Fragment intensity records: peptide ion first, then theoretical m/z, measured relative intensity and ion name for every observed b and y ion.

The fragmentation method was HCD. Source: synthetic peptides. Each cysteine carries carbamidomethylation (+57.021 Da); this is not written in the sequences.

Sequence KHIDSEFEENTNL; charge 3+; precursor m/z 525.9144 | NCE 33
MZ=132.102|INT=100 y1
MZ=246.145|INT=27 y2
MZ=247.640|INT=13 b4^2+
MZ=266.161|INT=32 b2
MZ=291.156|INT=8 b5^2+
MZ=355.677|INT=33 b6^2+
MZ=379.245|INT=42 b3
MZ=429.211|INT=45 b7^2+
MZ=493.733|INT=57 b8^2+
MZ=494.272|INT=24 b4
MZ=558.254|INT=64 b9^2+
MZ=581.304|INT=18 b5
MZ=615.275|INT=30 b10^2+
MZ=665.799|INT=17 b11^2+
MZ=710.347|INT=77 b6
MZ=857.415|INT=45 b7
MZ=986.458|INT=45 b8
MZ=1115.500|INT=35 b9
MZ=1229.543|INT=8 b10

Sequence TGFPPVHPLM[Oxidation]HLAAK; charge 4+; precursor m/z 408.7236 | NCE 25
MZ=147.113|INT=5 y1
MZ=159.076|INT=12 b2
MZ=218.150|INT=3 y2
MZ=289.187|INT=4 y3
MZ=299.506|INT=1 y8^3+
MZ=306.145|INT=3 b3
MZ=345.192|INT=1 y9^3+
MZ=402.271|INT=2 y4
MZ=410.566|INT=9 y11^3+
MZ=442.917|INT=100 y12^3+
MZ=448.755|INT=16 y8^2+
MZ=491.939|INT=2 y13^3+
MZ=517.284|INT=10 y9^2+
MZ=539.330|INT=3 y5
MZ=615.345|INT=36 y11^2+
MZ=663.871|INT=35 y12^2+
MZ=686.365|INT=4 y6
MZ=799.449|INT=1 y7
MZ=896.502|INT=9 y8
MZ=1033.561|INT=1 y9

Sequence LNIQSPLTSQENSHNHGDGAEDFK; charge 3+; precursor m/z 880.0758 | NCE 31
MZ=147.113|INT=6 y1
MZ=228.134|INT=100 b2
MZ=294.181|INT=29 y2
MZ=341.218|INT=15 b3
MZ=409.208|INT=9 y3
MZ=469.277|INT=3 b4
MZ=538.251|INT=3 y4
MZ=556.309|INT=3 b5
MZ=609.288|INT=2 y5
MZ=666.309|INT=19 y6
MZ=714.300|INT=2 y13^2+
MZ=778.822|INT=2 y14^2+
MZ=781.336|INT=3 y7
MZ=838.358|INT=13 y8
MZ=842.851|INT=2 y15^2+
MZ=886.367|INT=10 y16^2+
MZ=936.891|INT=11 y17^2+
MZ=975.417|INT=7 y9
MZ=993.433|INT=5 y18^2+
MZ=1015.470|INT=1 b19^2+
MZ=1041.959|INT=37 y19^2+
MZ=1085.475|INT=22 y20^2+
MZ=1089.460|INT=5 y10
MZ=1149.505|INT=3 y21^2+
MZ=1206.047|INT=3 y22^2+
MZ=1226.518|INT=3 y11
MZ=1246.557|INT=1 b23^2+
MZ=1313.551|INT=4 y12
MZ=1427.594|INT=3 y13
MZ=1556.636|INT=2 y14
MZ=1684.695|INT=1 y15
MZ=1771.727|INT=2 y16
MZ=1872.774|INT=1 y17

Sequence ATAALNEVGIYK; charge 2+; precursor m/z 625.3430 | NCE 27
MZ=147.113|INT=63 y1
MZ=173.092|INT=93 b2
MZ=244.129|INT=33 b3
MZ=310.176|INT=51 y2
MZ=315.166|INT=94 b4
MZ=480.282|INT=51 y4
MZ=579.350|INT=28 y5
MZ=708.393|INT=29 y6
MZ=822.436|INT=100 y7
MZ=935.520|INT=49 y8

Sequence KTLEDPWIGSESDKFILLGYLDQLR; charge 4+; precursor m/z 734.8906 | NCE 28
MZ=175.119|INT=25 y1
MZ=288.203|INT=15 y2
MZ=322.690|INT=9 y5^2+
MZ=404.222|INT=12 y6^2+
MZ=416.262|INT=18 y3
MZ=489.274|INT=14 y8^2+
MZ=531.289|INT=81 y4
MZ=587.304|INT=22 b5
MZ=644.373|INT=60 y5
MZ=807.436|INT=32 y6
MZ=864.457|INT=100 y7
MZ=867.423|INT=40 b15^2+
MZ=870.436|INT=42 b7
MZ=923.965|INT=60 b16^2+
MZ=977.518|INT=73 y17^2+
MZ=977.541|INT=73 y8
MZ=980.507|INT=59 b17^2+
MZ=983.520|INT=24 b8
MZ=1037.049|INT=12 b18^2+
MZ=1065.560|INT=27 b19^2+
MZ=1147.091|INT=19 b20^2+

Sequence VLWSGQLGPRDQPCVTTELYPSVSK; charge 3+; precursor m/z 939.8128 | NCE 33
MZ=147.113|INT=5 y1
MZ=213.160|INT=21 b2
MZ=234.145|INT=20 y2
MZ=333.213|INT=9 y3
MZ=399.239|INT=8 b3
MZ=420.245|INT=6 y4
MZ=486.271|INT=7 b4
MZ=517.298|INT=100 y5
MZ=543.293|INT=1 b5
MZ=671.351|INT=4 b6
MZ=680.361|INT=26 y6
MZ=740.871|INT=4 y13^2+
MZ=784.435|INT=3 b7
MZ=793.445|INT=12 y7
MZ=841.457|INT=1 b8
MZ=922.488|INT=7 y8
MZ=940.465|INT=9 y16^2+
MZ=988.991|INT=5 y17^2+
MZ=1017.502|INT=16 y18^2+
MZ=1023.536|INT=9 y9
MZ=1074.044|INT=5 y19^2+
MZ=1124.583|INT=13 y10
MZ=1138.073|INT=2 y20^2+
MZ=1166.584|INT=7 y21^2+
MZ=1210.100|INT=11 y22^2+
MZ=1223.652|INT=4 y11
MZ=1303.139|INT=6 y23^2+
MZ=1337.696|INT=6 b12
MZ=1383.682|INT=2 y12
MZ=1480.735|INT=3 y13

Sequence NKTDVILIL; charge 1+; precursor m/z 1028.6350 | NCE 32
MZ=243.145|INT=55 b2
MZ=245.186|INT=3 y2
MZ=344.193|INT=16 b3
MZ=459.220|INT=47 b4
MZ=558.288|INT=69 b5
MZ=671.372|INT=100 b6
MZ=784.456|INT=88 b7
MZ=897.540|INT=33 b8

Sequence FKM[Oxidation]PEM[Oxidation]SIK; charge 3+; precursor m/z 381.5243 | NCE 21
MZ=147.113|INT=10 y1
MZ=247.636|INT=2 y4^2+
MZ=260.197|INT=1 y2
MZ=276.171|INT=7 b2
MZ=325.154|INT=15 b5^2+
MZ=347.229|INT=12 y3
MZ=360.683|INT=14 y6^2+
MZ=398.672|INT=5 b6^2+
MZ=423.206|INT=4 b3
MZ=434.201|INT=12 y7^2+
MZ=442.188|INT=2 b7^2+
MZ=494.264|INT=19 y4
MZ=498.249|INT=100 y8^2+
MZ=623.307|INT=3 y5
MZ=649.301|INT=2 b5
MZ=720.360|INT=11 y6
MZ=867.395|INT=2 y7
MZ=883.369|INT=2 b7

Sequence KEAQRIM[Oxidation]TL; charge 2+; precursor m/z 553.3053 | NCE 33
MZ=132.102|INT=5 y1
MZ=233.150|INT=15 y2
MZ=258.145|INT=11 b2
MZ=307.174|INT=4 b5^2+
MZ=329.182|INT=5 b3
MZ=363.716|INT=3 b6^2+
MZ=380.185|INT=5 y3
MZ=437.234|INT=15 b7^2+
MZ=457.241|INT=3 b4
MZ=487.758|INT=10 b8^2+
MZ=493.269|INT=2 y4
MZ=613.342|INT=11 b5
MZ=649.370|INT=10 y5
MZ=726.426|INT=8 b6
MZ=777.429|INT=16 y6
MZ=848.466|INT=100 y7
MZ=873.461|INT=8 b7
MZ=974.509|INT=1 b8
MZ=977.508|INT=89 y8

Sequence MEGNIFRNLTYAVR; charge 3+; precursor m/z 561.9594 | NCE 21
MZ=175.119|INT=1 y1
MZ=254.648|INT=1 y4^2+
MZ=261.090|INT=25 b2
MZ=274.187|INT=1 y2
MZ=305.171|INT=1 y5^2+
MZ=318.112|INT=2 b3
MZ=345.224|INT=3 y3
MZ=424.708|INT=1 b7^2+
MZ=432.155|INT=2 b4
MZ=481.729|INT=3 b8^2+
MZ=496.785|INT=4 y8^2+
MZ=508.288|INT=12 y4
MZ=538.271|INT=8 b9^2+
MZ=545.239|INT=3 b5
MZ=570.320|INT=19 y9^2+
MZ=588.795|INT=7 b10^2+
MZ=609.336|INT=15 y5
MZ=626.862|INT=8 y10^2+
MZ=670.327|INT=1 b11^2+
MZ=683.883|INT=6 y11^2+
MZ=712.394|INT=100 y12^2+
MZ=722.420|INT=1 y6
MZ=776.915|INT=50 y13^2+
MZ=836.462|INT=1 y7
MZ=962.451|INT=1 b8
MZ=1075.535|INT=1 b9

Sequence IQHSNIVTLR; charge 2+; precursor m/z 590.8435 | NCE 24
MZ=175.119|INT=5 y1
MZ=242.150|INT=23 b2
MZ=379.209|INT=14 b3
MZ=389.251|INT=6 y3
MZ=470.272|INT=100 y8^2+
MZ=488.319|INT=4 y4
MZ=534.301|INT=16 y9^2+
MZ=693.368|INT=5 b6
MZ=715.446|INT=6 y6
MZ=802.478|INT=26 y7
MZ=939.537|INT=48 y8

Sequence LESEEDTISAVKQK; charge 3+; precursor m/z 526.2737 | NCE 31
MZ=147.113|INT=16 y1
MZ=243.134|INT=31 b2
MZ=251.671|INT=4 y4^2+
MZ=275.171|INT=6 y2
MZ=330.706|INT=7 y6^2+
MZ=403.266|INT=8 y3
MZ=495.285|INT=11 y9^2+
MZ=502.335|INT=8 y4
MZ=559.806|INT=13 y10^2+
MZ=573.372|INT=7 y5
MZ=624.328|INT=18 y11^2+
MZ=660.404|INT=35 y6
MZ=667.844|INT=100 y12^2+
MZ=732.365|INT=33 y13^2+
MZ=773.488|INT=6 y7
MZ=874.536|INT=8 y8
MZ=1118.605|INT=7 y10